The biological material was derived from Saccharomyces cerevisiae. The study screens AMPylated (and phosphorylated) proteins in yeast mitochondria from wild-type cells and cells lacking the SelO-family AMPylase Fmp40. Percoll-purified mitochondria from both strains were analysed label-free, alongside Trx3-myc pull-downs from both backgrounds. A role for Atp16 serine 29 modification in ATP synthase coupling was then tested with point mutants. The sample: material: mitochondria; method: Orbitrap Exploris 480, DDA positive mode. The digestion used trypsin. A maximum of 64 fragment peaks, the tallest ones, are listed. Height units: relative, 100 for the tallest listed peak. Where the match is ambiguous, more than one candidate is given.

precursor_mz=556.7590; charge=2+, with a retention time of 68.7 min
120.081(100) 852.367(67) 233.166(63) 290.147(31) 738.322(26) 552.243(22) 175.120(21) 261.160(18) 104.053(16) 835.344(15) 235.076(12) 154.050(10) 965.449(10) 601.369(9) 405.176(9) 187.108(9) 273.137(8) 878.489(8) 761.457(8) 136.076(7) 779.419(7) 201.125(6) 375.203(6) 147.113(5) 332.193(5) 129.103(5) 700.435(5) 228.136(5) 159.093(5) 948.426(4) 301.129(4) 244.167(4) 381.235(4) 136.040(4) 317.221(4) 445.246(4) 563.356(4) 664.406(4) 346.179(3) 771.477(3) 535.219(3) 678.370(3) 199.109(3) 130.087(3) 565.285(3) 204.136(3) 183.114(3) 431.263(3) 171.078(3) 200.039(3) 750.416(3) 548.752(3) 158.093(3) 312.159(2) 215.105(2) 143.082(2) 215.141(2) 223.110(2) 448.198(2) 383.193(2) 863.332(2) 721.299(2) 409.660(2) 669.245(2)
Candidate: FLNWFDDR
ID confidence: very high, 99%
PTMs: none
Calculated mass: 1111.5087 Da
Precursor mass error: -4.7 ppm
Share of listed intensity explained: 68%
Bonds covered: 7 of 7
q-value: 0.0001
Neutral mass: 1111.503 Da
Peak annotations: 120.081 immonium F; 158.093 y1-NH3; 159.093 immonium W; 175.120 y1; 228.136 int LN; 233.166 a2; 261.160 b2; 273.137 int NW-CO; 290.147 y2; 301.129 int NW; 375.203 b3; 405.176 y3; 448.198 int NWF; 535.219 y4-NH3; 552.243 y4; 721.299 y5-NH3; 738.322 y5; 835.344 y6-NH3; 852.367 y6; 948.426 y7-NH3; 965.449 y7